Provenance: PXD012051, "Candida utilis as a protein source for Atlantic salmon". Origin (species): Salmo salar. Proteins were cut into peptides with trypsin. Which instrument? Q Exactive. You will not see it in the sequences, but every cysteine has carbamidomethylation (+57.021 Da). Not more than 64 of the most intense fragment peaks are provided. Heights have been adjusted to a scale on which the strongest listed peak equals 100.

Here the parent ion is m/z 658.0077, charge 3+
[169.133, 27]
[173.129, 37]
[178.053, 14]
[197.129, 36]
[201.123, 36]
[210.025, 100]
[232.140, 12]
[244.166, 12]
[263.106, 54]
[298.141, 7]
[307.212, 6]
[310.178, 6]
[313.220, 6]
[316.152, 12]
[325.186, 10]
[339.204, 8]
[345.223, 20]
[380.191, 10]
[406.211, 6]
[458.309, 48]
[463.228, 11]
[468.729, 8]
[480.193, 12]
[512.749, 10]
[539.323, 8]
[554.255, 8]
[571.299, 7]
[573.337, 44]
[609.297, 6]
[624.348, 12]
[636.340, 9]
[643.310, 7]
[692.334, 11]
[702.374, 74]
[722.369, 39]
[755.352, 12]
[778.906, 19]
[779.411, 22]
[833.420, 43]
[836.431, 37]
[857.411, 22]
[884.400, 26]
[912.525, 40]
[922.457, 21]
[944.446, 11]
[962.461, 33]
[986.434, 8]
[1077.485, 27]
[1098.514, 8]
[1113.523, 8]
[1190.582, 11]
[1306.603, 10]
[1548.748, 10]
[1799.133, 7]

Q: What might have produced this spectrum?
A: KPVVDKDLDEMEDILGR
Reliability: very high

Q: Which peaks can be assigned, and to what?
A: 702.37 y(6); 458.31 y(4); 573.34 y(5); 833.42 y(7); 962.46 y(8); 1077.49 y(9); 922.46 y(16)++; 345.22 y(3); 232.14 y(2); 1190.58 y(10); 944.45 y(8)-H2O; 539.32 b(5); 307.21 b(3)-H2O

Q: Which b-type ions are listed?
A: b5.

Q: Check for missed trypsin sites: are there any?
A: The count is 1, after K6.